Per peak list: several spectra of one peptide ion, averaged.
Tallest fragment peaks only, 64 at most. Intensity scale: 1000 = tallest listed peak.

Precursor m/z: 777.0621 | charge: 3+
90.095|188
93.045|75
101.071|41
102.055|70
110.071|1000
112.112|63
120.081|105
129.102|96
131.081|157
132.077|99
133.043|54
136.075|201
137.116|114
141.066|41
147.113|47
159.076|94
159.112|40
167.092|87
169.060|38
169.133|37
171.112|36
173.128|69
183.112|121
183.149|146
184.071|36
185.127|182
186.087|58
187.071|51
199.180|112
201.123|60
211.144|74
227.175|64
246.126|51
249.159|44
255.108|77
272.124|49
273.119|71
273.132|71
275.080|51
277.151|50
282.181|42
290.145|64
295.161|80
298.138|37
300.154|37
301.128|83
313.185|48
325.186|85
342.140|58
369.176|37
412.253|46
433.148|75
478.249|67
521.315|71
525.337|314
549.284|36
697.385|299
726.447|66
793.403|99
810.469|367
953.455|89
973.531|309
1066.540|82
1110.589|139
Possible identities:
  SANC(cam)LK(cam)AEAIH(cam)YIGDLVQR(cam) (very low)
  SANC(cam)LKAE(cam)AIH(cam)YIGDLVQR(cam) (very low)
  SANC(cam)LKAEAIH(cam)YIGD(cam)LVQR(cam) (very low)
  SANC(cam)LK(cam)AE(cam)AIHYIGDLVQR(cam) (very low)
The doubt is over which residue is modified.
Fragment matches for the first candidate:
101.071 Imm-Q
102.055 Imm-E
110.071 Imm-H
131.081 a2
133.043 Imm-C(cam)
136.075 Imm-Y
141.066 b2-H2O
159.076 b2
255.108 b3-H2O
272.124 internal AEA
273.119 b3
433.148 b4
549.284 b10-H2O^2
793.403 b13^2

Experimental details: The origin of the sample is Escherichia coli. The technique used to fragment the peptides was HCD.